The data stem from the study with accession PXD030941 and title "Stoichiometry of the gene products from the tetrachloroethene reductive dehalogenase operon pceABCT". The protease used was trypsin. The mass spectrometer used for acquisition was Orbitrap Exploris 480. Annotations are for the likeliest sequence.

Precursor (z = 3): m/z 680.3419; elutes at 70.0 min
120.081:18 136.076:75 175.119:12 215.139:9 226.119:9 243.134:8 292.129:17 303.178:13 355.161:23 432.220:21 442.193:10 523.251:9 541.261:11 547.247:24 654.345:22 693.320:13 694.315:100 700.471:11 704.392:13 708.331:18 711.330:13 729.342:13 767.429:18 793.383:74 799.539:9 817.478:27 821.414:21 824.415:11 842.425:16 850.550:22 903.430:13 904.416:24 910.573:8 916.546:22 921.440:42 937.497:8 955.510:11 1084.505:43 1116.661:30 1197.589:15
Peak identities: 175.119 y1, 303.178 y2, 432.220 y3, 547.247 y4, 694.315 y5, 793.383 y6, 921.440 y7, 1084.505 y8, 1197.589 y9, 729.342 b7, 842.425 b8, 955.510 b9, 903.430 y7-18, 904.416 y7-17, 711.330 b7-18, 824.415 b8-18, 937.497 b9-18, 226.119 internal PQ, 292.129 internal YQ, 355.161 internal PQE, 442.193 internal SPQE, 541.261 internal PQESV, 654.345 internal PQESVI, 120.081 immonium F, 136.076 immonium Y
Plausible peptides: {"TSPQESVILYQVFDEQR": "99%"}
Elemental formula: C90H139N23O31; Mass error: +1.5 ppm; Explained intensity: 73%; Backbone bonds with an ion: 10 of 16; Neutral mass: 2038.004 Da; Order not fixed by the main ion series: T1-V7